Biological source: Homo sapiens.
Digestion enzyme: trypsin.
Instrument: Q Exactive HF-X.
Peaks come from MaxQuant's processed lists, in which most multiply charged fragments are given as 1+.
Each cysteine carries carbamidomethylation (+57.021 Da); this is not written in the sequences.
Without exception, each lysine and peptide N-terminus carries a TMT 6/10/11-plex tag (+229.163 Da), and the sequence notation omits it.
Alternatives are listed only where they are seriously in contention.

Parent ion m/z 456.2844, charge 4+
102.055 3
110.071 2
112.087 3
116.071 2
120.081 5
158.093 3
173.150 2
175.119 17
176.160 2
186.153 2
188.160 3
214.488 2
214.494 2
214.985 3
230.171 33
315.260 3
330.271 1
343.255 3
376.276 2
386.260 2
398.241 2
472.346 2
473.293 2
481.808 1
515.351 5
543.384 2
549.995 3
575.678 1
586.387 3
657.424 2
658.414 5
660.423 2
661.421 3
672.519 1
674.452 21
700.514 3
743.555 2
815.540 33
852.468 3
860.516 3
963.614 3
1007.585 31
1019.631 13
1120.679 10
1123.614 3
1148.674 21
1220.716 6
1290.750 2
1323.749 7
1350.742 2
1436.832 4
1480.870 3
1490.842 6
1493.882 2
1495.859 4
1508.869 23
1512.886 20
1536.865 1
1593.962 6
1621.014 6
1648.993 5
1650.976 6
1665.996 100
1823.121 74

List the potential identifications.
IKDFGEAAKR
Confidence in the match: firm
Competing matches: nothing close

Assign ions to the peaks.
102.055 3 immonium E
110.071 2 unknown
112.087 3 immonium R-NH3
116.071 2 unknown
120.081 5 immonium F
158.093 3 y(1)-NH3
173.150 2 unknown
175.119 17 y(1)
176.160 2 unknown
186.153 2 unknown
188.160 3 unknown
214.488 2 unknown
214.494 2 unknown
214.985 3 unknown
230.171 33 intact tag
315.260 3 a(1)
330.271 1 unknown
343.255 3 b(1)
376.276 2 unknown
386.260 2 unknown
398.241 2 unknown
472.346 2 unknown
473.293 2 b(4)-NH3(2+)
481.808 1 b(4)(2+)
515.351 5 y(2)-NH3
543.384 2 unknown
549.995 3 unknown
575.678 1 unknown
586.387 3 y(3)-NH3
657.424 2 y(4)-NH3
658.414 5 unknown
660.423 2 unknown
661.421 3 unknown
672.519 1 a(2)
674.452 21 y(4)
700.514 3 b(2)
743.555 2 unknown
815.540 33 b(3)
852.468 3 unknown
860.516 3 y(6)
963.614 3 unknown
1007.585 31 y(7)
1019.631 13 b(5)
1120.679 10 a(6)
1123.614 3 unknown
1148.674 21 b(6)
1220.716 6 unknown
1290.750 2 b(8)
1323.749 7 unknown
1350.742 2 unknown
1436.832 4 unknown
1480.870 3 unknown
1490.842 6 unknown
1493.882 2 unknown
1495.859 4 unknown
1508.869 23 unknown
1512.886 20 unknown
1536.865 1 unknown
1593.962 6 unknown
1621.014 6 unknown
1648.993 5 unknown
1650.976 6 unknown
1665.996 100 unknown
1823.121 74 unknown